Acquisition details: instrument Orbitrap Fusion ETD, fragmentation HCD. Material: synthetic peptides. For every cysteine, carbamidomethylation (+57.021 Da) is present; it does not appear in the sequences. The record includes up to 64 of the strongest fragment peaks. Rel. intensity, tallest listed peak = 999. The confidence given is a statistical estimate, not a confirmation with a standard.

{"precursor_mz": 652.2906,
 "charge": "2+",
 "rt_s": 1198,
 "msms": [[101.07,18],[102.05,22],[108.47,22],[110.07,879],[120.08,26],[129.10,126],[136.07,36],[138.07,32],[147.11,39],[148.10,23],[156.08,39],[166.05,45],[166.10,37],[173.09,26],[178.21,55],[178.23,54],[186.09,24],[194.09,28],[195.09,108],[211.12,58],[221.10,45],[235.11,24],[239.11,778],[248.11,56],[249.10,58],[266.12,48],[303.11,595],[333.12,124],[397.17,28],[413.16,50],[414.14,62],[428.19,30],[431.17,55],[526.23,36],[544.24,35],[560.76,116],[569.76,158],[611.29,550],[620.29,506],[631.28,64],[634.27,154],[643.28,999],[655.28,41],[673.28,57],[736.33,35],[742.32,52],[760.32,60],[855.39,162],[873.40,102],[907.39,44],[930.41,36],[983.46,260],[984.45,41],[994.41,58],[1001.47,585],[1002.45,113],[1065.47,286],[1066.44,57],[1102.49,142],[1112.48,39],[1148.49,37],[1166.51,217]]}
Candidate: HTASFESIQHM[Oxidation]
How sure: confident
PTMs: oxidation on M11; Molecular formula: C55H82N16O19S; Bond coverage: 10 of 10; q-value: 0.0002; Neutral mass: 1302.567 Da; Order not shown by the fragments: none
Ions assigned: 101.07 -> Imm-Q, 102.05 -> Imm-E, 110.07 -> Imm-H, 120.08 -> Imm-F, 166.05 -> y1, 173.09 -> int TA, 211.12 -> a2, 221.10 -> b2-H2O, 235.11 -> int SF, 239.11 -> b2, 266.12 -> int QH, 303.11 -> y2, 397.17 -> b4, 413.16 -> y3-H2O, 414.14 -> y3-NH3, 428.19 -> b8-H2O^2, 431.17 -> y3, 526.23 -> b5-H2O, 544.24 -> b5, 560.76 -> b10-H2O^2, 569.76 -> b10^2, 620.29 -> precursor-CH4SO^2, 631.28 -> y5, 643.28 -> precursor-H2O^2, 655.28 -> b6-H2O, 673.28 -> b6, 742.32 -> b7-H2O, 760.32 -> b7, 855.39 -> b8-H2O, 873.40 -> b8, 907.39 -> y7, 930.41 -> y8-CH4SO, 983.46 -> b9-H2O, 984.45 -> b9-NH3, 994.41 -> y8, 1001.47 -> b9, 1065.47 -> y9, 1148.49 -> y10-H2O, 1166.51 -> y10